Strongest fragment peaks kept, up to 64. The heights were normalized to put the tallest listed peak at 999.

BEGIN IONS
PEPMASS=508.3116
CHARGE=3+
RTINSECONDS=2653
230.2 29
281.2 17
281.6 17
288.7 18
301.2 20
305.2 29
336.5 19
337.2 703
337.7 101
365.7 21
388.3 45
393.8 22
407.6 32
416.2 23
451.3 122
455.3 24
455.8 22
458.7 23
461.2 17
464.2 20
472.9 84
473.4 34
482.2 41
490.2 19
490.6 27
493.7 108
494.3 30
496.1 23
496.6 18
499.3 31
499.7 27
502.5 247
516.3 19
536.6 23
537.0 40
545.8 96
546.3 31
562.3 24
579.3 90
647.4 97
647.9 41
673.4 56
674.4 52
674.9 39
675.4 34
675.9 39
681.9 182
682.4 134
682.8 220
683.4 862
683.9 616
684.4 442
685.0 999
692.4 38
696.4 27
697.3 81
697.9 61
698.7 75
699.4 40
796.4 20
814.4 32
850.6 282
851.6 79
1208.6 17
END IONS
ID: [TMTpro]-RPDGTLQK[TMTpro] - 99%
Mods: a TMTpro tag on the N-terminus and a TMTpro tag on K8; Chemical formula: C54[13C]14H117N15[15N]4O19; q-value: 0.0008; Taxon: Streptomyces formicae
Assigned peaks: 337.2 (b3^2), 365.7 (b4^2), 416.2 (b5^2), 451.3 (y1), 472.9 (b6^2), 502.5 (parent-H2O^3), 537.0 (b7^2), 562.3 (y2-NH3), 579.3 (y2), 673.4 (b3), 692.4 (y3), 850.6 (y5), 851.6 (y5+i)

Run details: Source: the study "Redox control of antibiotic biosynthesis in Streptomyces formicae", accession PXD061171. The sample comes from Streptomyces formicae. Peptides were generated by digestion with trypsin. Measured on Orbitrap Eclipse (CID). Expect fragment mass errors of up to 0.5 m/z.